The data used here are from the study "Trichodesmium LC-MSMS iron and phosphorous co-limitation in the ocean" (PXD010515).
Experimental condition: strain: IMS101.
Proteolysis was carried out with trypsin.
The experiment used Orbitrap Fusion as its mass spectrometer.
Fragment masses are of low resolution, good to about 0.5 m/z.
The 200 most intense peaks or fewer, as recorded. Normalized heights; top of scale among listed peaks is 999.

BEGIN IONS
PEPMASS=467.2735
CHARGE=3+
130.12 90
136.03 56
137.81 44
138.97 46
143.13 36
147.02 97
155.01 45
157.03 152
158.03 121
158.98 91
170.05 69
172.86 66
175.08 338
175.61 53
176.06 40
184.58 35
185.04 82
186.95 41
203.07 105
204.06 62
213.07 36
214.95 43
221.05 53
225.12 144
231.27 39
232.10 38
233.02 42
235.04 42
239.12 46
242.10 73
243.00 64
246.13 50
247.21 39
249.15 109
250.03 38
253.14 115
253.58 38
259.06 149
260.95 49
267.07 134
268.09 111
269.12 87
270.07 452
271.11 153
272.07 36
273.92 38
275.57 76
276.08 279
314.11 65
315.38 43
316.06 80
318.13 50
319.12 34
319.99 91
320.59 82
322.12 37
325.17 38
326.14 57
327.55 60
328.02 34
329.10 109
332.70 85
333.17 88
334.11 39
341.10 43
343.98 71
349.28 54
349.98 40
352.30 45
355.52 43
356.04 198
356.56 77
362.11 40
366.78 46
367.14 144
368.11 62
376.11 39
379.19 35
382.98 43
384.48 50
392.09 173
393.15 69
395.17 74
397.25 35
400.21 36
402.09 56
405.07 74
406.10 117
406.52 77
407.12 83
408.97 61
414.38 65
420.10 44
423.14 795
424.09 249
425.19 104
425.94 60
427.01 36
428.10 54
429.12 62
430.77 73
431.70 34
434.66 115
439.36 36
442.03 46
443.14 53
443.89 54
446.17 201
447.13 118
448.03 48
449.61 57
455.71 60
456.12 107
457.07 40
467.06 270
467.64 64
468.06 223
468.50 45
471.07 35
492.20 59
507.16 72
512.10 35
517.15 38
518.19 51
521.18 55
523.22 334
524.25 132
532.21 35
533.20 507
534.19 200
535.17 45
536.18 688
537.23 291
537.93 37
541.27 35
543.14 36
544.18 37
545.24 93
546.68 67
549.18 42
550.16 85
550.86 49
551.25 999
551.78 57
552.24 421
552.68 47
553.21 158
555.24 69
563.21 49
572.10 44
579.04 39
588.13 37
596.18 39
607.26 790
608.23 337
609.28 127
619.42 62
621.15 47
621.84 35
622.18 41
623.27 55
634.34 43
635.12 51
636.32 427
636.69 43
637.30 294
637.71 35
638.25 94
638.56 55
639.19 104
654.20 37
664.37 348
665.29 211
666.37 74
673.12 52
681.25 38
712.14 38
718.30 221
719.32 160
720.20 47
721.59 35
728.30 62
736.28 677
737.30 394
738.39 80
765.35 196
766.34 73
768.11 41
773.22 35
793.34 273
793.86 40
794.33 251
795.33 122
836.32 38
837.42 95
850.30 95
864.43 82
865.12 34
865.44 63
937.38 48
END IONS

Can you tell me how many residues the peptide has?
Residue count: 12.

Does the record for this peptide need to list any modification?
Negative.

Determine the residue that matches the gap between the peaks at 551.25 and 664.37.
Measured gap 113.12 versus residue mass 113.08: a match to leucine or isoleucine (L/I).

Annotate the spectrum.
y1 +R	175.08
y2 +T	276.08
y3 +F	423.14
y4 +I	536.18
y5 +A	607.26
y6 +E	736.28
b2 +RL	270.07
b3 +P	367.14
b5 +PS	551.25
b6 +I	664.37
b6²⁺	333.17
b7 +E	793.34
b8 +A	864.43
y1-H2O	157.03
y2-NH3	259.06
y3-NH3	406.10
b4-H2O	446.17
b5-H2O	533.20
a5	523.22
y3 M+1	424.09
y4 M+1	537.23
y5 M+1	608.23
y6 M+1	737.30

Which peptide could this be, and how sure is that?
RLPPSIEAIFTR [near certain, 99%]

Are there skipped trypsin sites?
Yes, 1; the enzyme did not cut after R1.

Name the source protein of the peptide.
4-hydroxybenzoyl-CoA thioesterase (Tery_4502, Q10W86), residues 147 to 158.

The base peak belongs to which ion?
The peak at m/z 551.25 belongs to b5, i.e. the first 5 residues (RLPPS), charge 1+.

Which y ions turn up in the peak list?
y1, y2, y3, y4, y5 and y6.